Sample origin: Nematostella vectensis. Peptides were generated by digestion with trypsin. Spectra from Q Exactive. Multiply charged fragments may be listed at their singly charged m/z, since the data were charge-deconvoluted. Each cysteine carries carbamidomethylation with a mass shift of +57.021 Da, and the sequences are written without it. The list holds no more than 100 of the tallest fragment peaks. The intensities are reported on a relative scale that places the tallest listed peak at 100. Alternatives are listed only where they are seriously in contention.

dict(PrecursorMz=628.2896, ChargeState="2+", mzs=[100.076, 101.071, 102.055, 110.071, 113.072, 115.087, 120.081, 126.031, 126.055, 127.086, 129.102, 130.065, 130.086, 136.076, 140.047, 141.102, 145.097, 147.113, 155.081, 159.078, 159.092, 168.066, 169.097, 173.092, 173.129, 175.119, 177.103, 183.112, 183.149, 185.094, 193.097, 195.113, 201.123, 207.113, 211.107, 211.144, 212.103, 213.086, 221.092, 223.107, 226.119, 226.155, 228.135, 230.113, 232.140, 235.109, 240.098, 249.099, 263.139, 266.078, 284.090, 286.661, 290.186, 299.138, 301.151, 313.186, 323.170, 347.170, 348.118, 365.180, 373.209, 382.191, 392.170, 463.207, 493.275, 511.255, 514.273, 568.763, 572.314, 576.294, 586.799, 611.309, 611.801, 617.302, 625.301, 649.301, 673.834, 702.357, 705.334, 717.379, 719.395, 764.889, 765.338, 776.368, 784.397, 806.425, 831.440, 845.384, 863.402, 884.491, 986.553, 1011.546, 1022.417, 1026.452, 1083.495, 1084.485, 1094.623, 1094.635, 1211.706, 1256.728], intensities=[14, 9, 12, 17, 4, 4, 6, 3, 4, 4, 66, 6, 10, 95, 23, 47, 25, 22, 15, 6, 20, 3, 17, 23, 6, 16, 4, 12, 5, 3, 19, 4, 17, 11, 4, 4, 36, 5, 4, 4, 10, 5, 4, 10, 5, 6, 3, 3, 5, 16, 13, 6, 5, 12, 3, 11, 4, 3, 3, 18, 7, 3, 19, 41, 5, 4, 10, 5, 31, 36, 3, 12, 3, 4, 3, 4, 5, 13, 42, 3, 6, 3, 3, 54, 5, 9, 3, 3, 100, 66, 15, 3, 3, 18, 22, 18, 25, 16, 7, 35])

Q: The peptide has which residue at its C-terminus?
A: Arginine, written R.

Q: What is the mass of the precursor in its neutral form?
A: 1254.565 Da, calculated as (m/z − 1.00728) × 2.

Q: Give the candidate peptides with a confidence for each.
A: ATGYSAELACGR
Conf.: high

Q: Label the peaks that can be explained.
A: 175.12 (y(1)+ +R), 232.14 (y(2)+ +G), 392.17 (y(3)+ +C), 463.21 (y(4)+ +A), 576.29 (y(5)+ +L), 705.33 (y(6)+ +E), 776.37 (y(7)+ +A), 863.40 (y(8)+ +S), 1083.50 (y(10)+ +GY), 173.09 (b(2)+ +AT), 230.11 (b(3)+ +G), 845.38 (y(8)-H2O+), 155.08 (b(2)-H2O+), 212.10 (b(3)-H2O+), 145.10 (a(2)+), 102.06 (immonium E), 136.08 (immonium Y)

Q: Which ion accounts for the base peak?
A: The ion y(8)+ gives the peak at m/z 863.402; it corresponds to the last 8 residues (SAELACGR), charge 1+.

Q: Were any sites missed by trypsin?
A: No site was missed.

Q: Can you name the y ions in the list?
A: y1, y2, y3, y4, y5, y6, y7, y8 and y10.

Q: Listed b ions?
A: b2 and b3.